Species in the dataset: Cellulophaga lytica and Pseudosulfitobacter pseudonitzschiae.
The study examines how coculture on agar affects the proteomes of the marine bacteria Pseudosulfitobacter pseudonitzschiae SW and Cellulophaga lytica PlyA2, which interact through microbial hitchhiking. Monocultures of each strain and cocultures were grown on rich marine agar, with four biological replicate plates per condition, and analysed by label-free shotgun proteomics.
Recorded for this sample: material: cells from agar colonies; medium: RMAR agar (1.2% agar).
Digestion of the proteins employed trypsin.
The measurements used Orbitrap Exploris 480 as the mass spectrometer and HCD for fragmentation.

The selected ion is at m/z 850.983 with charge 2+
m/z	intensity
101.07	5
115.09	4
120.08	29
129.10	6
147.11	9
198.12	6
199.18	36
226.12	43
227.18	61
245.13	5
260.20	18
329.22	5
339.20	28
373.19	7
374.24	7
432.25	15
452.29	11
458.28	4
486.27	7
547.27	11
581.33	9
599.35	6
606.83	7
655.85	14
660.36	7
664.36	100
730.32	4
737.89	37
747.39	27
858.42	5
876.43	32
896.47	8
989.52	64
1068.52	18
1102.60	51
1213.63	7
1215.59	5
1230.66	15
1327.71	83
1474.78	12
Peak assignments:
| m/z | ion |
|---|---|
| 101.07 | imm Q |
| 120.08 | imm F |
| 129.10 | y1-H2O |
| 147.11 | y1 |
| 198.12 | int PQ-CO |
| 199.18 | a2 |
| 226.12 | int PQ |
| 227.18 | b2 |
| 245.13 | int FP |
| 260.20 | y2 |
| 339.20 | int PQI |
| 373.19 | int FPQ |
| 374.24 | b3 |
| 432.25 | y4 |
| 452.29 | int PQIL |
| 486.27 | int LFPQ |
| 547.27 | y5 |
| 581.33 | int PQILE |
| 599.35 | b5 |
| 606.83 | y11-H2O^2 |
| 655.85 | y12-NH3^2 |
| 660.36 | y6 |
| 664.36 | y12^2 |
| 737.89 | y13^2 |
| 747.39 | y7 |
| 858.42 | y8-H2O |
| 876.43 | y8 |
| 989.52 | y9 |
| 1102.60 | y10 |
| 1213.63 | y11-NH3 |
| 1230.66 | y11 |
| 1327.71 | y12 |
| 1474.78 | y13 |
Top candidate: LLFPQILESIDGDIK, probability 99%
Modifications: none; Formula: C79H129N17O24; Protein match: Amidophosphoribosyltransferase (Celly_1248, F0RGP7); Neutral mass: 1699.951 Da